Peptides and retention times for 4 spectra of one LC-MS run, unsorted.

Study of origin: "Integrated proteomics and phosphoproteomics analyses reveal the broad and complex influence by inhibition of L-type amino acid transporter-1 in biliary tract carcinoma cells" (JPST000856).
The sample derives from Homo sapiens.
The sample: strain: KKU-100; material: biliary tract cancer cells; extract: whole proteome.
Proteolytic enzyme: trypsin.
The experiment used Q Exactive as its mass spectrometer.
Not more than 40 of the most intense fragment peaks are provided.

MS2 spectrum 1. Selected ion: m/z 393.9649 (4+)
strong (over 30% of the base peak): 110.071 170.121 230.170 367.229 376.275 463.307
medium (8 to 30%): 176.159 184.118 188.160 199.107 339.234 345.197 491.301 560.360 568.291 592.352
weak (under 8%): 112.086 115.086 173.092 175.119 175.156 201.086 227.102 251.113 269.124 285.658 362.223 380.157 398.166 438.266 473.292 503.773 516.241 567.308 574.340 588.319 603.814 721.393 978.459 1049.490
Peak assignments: 110.07 imm(H); 112.09 imm(R-NH3); 173.09 internal-AE-CO; 184.12 b1^2+; 201.09 internal-AE; 230.17 intact tag; 339.23 a1; 367.23 b1; 376.28 y1; 438.27 b2; 463.31 y2; 503.77 y6^2+; 567.31 b3; 568.29 y7^2+; 574.34 y3-H2O; 592.35 y3; 603.81 y8^2+; 721.39 y4
Leading candidate: [TMT6plex]-HAEEREESK[TMT6plex] - 0.99
RT: 31.2 min

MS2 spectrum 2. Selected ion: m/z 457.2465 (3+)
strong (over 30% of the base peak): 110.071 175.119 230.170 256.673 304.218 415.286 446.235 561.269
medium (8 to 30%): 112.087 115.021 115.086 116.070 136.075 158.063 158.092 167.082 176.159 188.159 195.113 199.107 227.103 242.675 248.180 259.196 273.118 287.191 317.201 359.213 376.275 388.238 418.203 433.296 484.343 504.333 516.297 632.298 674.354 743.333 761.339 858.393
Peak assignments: 112.09 imm(R-NH3); 158.09 y1-NH3; 175.12 y1; 195.11 y3^2+; 199.11 internal-PE-CO; 227.10 internal-PE; 230.17 intact tag; 256.67 b3^2+; 273.12 y2-NH3; 415.29 b2; 446.24 y4; 484.34 a3; 632.30 y6; 743.33 y7-H2O; 761.34 y7; 858.39 y8
Leading candidate: GK[TMT6plex]PPEADGVDR - 0.99
RT: 39.8 min

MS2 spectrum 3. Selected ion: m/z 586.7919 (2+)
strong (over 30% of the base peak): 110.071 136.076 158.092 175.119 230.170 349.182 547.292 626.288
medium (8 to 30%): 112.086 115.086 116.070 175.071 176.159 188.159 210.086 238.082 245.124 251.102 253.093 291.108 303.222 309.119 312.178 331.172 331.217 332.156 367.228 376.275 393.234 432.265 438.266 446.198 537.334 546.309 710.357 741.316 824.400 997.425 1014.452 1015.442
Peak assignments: 112.09 imm(R-NH3); 136.08 imm(Y); 158.09 y1-NH3; 175.07 internal-SS; 175.12 y1; 230.17 intact tag; 245.12 y2-NH3; 303.22 a1; 331.17 y3-H2O; 331.22 b1; 332.16 y3-NH3; 349.18 y3; 432.27 b2; 446.20 y4-NH3; 547.29 b3; 626.29 y5; 710.36 b4; 741.32 y6; 824.40 b5
Leading candidate: [TMT6plex]-TTN[Deamidated]YNSSR - 0.98
RT: 36.6 min

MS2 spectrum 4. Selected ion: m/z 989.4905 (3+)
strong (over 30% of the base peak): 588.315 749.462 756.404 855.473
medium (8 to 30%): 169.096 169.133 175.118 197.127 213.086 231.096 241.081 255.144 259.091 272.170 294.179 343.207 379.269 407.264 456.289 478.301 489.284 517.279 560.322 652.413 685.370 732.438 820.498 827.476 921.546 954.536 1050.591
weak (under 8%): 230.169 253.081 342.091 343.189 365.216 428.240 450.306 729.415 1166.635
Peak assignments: 169.10 internal-AP; 169.13 internal-PV-CO; 175.12 y1; 197.13 internal-PV; 213.09 internal-TE-H2O; 230.17 intact tag; 231.10 internal-TE; 241.08 internal-EE-H2O; 255.14 y2-NH3; 259.09 internal-EE; 272.17 y2; 294.18 internal-PPV; 343.21 y3; 365.22 internal-APPV; 407.26 internal-PPVI; 456.29 y4; 478.30 internal-PPVIA; 489.28 a3; 517.28 b3; 560.32 a4; 588.32 b4; 652.41 y6; 685.37 b5; 732.44 y7-NH3; 749.46 y7; 756.40 b6; 820.50 y8; 827.48 a7; 855.47 b7; 921.55 y9; 954.54 b8; 1050.59 y10
Leading candidate: [TMT6plex]-GTEAPAVVTEEEDDDEETAPPVIAPR - 0.90
RT: 95.3 min